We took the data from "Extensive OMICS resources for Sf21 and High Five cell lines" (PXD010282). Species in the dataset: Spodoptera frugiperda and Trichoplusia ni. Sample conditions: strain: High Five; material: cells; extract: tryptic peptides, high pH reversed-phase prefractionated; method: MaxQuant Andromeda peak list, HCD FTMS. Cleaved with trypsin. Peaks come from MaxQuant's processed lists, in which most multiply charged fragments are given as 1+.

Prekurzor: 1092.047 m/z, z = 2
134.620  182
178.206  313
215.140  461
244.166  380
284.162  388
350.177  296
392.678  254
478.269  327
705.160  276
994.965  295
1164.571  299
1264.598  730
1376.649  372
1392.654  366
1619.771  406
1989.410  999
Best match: TLSYVNLQTNDEEVVFSPK
Certainty: very likely
Alternative assignments: none close
Mods: none
Formula: C97H151N23O34
Monoisotopic mass: 2182.0794 Da
Share of listed intensity explained: 48%
Species: Trichoplusia ni
Residues whose order the peaks leave open: T1-L2, S3-V5, N6-L7, T9-V15, F16-S17, P18-K19
Identified fragments: 1264.598 -> y11, 215.140 -> b2, 1619.771 -> y14, 284.162 -> b3-H2O, 244.166 -> y2, 1392.654 -> y12, 478.269 -> y4